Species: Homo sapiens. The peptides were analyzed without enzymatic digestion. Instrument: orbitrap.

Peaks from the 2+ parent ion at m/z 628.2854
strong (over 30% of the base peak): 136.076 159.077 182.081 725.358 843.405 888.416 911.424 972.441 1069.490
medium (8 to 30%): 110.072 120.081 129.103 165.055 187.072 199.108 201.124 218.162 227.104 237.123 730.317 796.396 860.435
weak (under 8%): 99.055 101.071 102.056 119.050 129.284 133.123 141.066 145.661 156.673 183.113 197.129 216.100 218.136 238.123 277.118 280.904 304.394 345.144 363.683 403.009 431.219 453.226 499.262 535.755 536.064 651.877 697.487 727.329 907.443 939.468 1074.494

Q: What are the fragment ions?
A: y1 at 182.081, y2 at 345.144, y5 at 730.317, y6 at 843.405, y7 at 972.441, y8 at 1069.490, b2 at 187.072, b7 at 796.396, b8 at 911.424, b9 at 1074.494, a2 at 159.077, internal PE-CO at 199.108, internal PE at 227.104, internal IRND at 499.262, internal PEIRND at 725.358, E immonium at 102.056, Y immonium at 136.076

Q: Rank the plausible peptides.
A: DAPEIRNDYY [99%]

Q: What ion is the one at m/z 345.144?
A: The peak at m/z 345.144 belongs to y2, i.e. the last 2 residues (YY), charge 1+.

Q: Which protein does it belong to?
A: Cell division cycle protein 20 homolog (CDC20, Q12834), residues 177 to 186.

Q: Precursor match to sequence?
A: Expected m/z 628.2831; deviation +3.6 ppm.